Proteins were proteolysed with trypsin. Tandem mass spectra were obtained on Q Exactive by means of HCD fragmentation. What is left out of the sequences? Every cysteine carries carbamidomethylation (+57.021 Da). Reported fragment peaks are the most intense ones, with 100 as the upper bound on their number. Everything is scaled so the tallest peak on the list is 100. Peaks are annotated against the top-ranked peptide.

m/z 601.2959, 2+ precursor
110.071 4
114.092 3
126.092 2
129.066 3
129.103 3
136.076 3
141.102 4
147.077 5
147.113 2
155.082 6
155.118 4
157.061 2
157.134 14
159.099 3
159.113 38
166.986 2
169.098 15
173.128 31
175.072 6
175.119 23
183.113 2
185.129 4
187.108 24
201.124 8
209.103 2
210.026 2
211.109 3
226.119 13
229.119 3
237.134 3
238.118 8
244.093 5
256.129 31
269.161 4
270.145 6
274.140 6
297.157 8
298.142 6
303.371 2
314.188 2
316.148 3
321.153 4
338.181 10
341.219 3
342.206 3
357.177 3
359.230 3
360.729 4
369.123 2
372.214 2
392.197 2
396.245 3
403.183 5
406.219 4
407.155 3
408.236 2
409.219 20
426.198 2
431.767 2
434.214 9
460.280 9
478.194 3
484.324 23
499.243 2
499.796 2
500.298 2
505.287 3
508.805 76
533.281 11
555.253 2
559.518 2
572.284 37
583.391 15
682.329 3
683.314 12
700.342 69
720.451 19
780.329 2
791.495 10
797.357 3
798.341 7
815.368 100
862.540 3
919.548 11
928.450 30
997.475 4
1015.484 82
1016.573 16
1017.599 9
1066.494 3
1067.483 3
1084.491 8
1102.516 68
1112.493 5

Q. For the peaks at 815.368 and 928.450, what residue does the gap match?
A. Observed 113.082, residue mass 113.084, matched to leucine or isoleucine (L/I).

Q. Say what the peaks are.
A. 175.119 [y1]; 338.181 [y2]; 409.219 [y3]; 572.284 [y4]; 700.342 [y5]; 815.368 [y6]; 928.450 [y7]; 1015.484 [y8]; 1102.516 [y9]; 187.108 [b2]; 274.140 [b3]; 321.153 [y2-NH3]; 392.197 [y3-NH3]; 555.253 [y4-NH3]; 683.314 [y5-NH3]; 797.357 [y6-H2O]; 798.341 [y6-NH3]; 997.475 [y8-H2O]; 499.243 [y8-H2O²⁺]; 169.098 [b2-H2O]; 256.129 [b3-H2O]; 159.113 [a2]; 147.077 [int SS-CO]; 157.061 [int SS-H2O]; 173.128 [int SL-CO]; 175.072 [int SS]; 183.113 [int SL-H2O]; 201.124 [int SL]; 229.119 [int LD]; 244.093 [int DQ]; 298.142 [int SLD-H2O]; 316.148 [int SLD]; 357.177 [int LDQ]; 403.183 [int SSLD]; 407.155 [int DQY]; 478.194 [int DQYA]; 136.076 [imm. Y]

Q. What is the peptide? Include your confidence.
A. VSSLDQYAYR [0.99]
Probably co-isolated: ALPGAAHVPLVR/2 at m/z 600.86, with 185.129 [b2]; 484.324 [y4]; 583.391 [y5]; 720.451 [y6]; 919.548 [y9]